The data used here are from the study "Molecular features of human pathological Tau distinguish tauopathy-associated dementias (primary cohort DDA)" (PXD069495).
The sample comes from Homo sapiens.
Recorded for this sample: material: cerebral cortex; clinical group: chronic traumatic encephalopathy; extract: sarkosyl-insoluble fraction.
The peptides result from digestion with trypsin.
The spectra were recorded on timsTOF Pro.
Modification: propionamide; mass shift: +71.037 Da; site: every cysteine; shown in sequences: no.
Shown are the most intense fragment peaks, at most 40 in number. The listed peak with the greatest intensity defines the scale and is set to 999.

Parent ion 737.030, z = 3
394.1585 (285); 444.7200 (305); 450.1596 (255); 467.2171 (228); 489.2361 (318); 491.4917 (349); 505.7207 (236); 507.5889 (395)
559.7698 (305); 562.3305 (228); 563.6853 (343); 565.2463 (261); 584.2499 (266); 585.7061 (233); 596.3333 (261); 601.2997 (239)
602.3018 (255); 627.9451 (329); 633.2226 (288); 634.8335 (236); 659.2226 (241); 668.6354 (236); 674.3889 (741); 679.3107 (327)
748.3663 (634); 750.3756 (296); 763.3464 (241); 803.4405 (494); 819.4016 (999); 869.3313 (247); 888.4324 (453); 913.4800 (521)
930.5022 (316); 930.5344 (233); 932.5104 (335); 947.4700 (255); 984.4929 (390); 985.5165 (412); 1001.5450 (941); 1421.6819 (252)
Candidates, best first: {"NPEFIFACSQAQQLEWVK": "probable"}
Modified residues: only the fixed ones
Molecular formula: C101H149N25O29S
Explained intensity: 31%
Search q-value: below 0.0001
Protein's organism: Homo sapiens
Order not shown by the fragments: N1-I5, C8-Q10, L14-K18
Fragment ions:
  674.3889 y5
  930.5022 y7
  1001.5450 y8
  601.2997 b5
  748.3663 b6
  819.4016 b7
  913.4800 y7-NH3